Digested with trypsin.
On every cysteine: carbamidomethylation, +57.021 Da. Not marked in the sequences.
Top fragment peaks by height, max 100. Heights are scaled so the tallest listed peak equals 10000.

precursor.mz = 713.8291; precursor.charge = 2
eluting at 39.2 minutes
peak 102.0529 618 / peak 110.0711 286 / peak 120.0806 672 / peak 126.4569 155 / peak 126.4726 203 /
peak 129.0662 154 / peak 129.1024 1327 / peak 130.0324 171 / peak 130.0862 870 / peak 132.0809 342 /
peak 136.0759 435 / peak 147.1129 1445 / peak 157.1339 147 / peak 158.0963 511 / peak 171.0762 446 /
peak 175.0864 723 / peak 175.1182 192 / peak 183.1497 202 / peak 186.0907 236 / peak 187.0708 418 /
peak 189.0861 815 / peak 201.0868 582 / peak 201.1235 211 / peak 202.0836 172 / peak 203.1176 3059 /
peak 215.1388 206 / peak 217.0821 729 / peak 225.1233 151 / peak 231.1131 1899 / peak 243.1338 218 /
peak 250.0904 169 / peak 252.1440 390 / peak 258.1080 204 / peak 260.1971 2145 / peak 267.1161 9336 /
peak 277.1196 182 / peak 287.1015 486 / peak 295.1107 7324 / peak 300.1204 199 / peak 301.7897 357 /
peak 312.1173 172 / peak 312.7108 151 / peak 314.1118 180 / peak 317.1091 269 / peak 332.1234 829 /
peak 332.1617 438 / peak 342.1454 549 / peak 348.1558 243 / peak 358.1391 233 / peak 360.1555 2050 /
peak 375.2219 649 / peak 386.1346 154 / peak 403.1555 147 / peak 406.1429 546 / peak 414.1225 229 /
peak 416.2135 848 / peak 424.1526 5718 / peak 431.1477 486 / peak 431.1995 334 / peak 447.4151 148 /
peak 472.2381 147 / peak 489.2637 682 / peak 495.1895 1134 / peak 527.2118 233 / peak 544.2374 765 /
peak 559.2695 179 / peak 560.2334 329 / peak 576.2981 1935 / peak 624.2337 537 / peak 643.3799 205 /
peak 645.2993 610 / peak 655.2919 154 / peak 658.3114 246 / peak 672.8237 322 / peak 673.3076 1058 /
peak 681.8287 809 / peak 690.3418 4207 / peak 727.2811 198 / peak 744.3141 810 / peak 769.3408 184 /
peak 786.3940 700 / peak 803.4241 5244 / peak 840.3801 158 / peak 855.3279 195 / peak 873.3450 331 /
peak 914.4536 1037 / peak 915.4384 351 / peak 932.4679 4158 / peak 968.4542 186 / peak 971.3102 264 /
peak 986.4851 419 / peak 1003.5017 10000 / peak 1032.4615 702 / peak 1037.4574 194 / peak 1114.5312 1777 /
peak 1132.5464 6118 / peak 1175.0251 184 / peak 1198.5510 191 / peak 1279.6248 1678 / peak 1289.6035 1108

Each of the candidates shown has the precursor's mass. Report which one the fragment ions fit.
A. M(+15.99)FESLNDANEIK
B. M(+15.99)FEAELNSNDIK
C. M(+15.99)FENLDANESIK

The answer is B. Ion matches (b and y): 7 for A, 15 for B and 7 for C.

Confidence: high
Assigned peaks:
- 120.08: immonium F
- 129.10: y1-18
- 130.09: y1-17
- 147.11: y1
- 201.09: internal-EA
- 202.08: internal-NS
- 215.14: internal-EL-28
- 225.12: internal-EL-18
- 231.11: b2-64
- 243.13: internal-EL
- 260.20: y2
- 267.12: a2
- 277.12: internal-FE
- 295.11: b2
- 317.11: internal-SND
- 348.16: internal-FEA
- 360.16: b3-64
- 375.22: y3
- 406.14: b3-18
- 424.15: b3
- 472.24: y4-17
- 489.26: y4
- 495.19: b4
- 559.27: y5-17
- 560.23: b5-64
- 576.30: y5
- 624.23: b5
- 673.31: y6-17
- 681.83: p-64^2+
- 690.34: y6
- 786.39: y7-17
- 803.42: y7
- 914.45: y8-18
- 915.44: y8-17
- 932.47: y8
- 986.49: y9-17
- 1003.50: y9
- 1114.53: y10-18
- 1132.55: y10
- 1279.62: y11